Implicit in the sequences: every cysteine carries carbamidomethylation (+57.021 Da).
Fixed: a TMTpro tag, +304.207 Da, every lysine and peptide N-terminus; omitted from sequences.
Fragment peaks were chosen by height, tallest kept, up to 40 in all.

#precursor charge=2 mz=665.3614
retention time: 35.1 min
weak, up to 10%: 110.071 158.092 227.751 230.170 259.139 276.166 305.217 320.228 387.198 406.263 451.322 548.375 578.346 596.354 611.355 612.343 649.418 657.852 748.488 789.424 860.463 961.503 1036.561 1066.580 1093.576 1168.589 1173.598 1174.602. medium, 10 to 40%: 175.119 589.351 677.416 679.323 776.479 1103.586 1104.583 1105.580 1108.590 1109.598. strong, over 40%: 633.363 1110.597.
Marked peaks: 175.119 is y1+, 276.166 is y2+, 406.263 is b1+, 578.346 is b3+, 677.416 is b4+, 776.479 is b5+, 158.092 is y1-NH3+, 259.139 is y2-NH3+, 789.424 is y7-CH4SO+, 860.463 is y8-CH4SO+, 649.418 is a4+, 748.488 is a5+, 633.363 is p-CH4SO++, 305.217 is whole tag
Likeliest peptide: TATVVM[Oxidation]MTR
ID confidence: 0.50
Lower-ranked matches: TATVVMM[Oxidation]TR, probability 0.45
Protein: Receptor-type tyrosine-protein phosphatase F (PTPRF, P10586); Protein positions: 1443-1451; Species: Homo sapiens

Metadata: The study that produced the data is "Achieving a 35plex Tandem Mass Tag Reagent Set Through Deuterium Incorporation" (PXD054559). The material is from Homo sapiens. The sample: material: cells. The protease used was trypsin. Spectra were acquired by HCD fragmentation.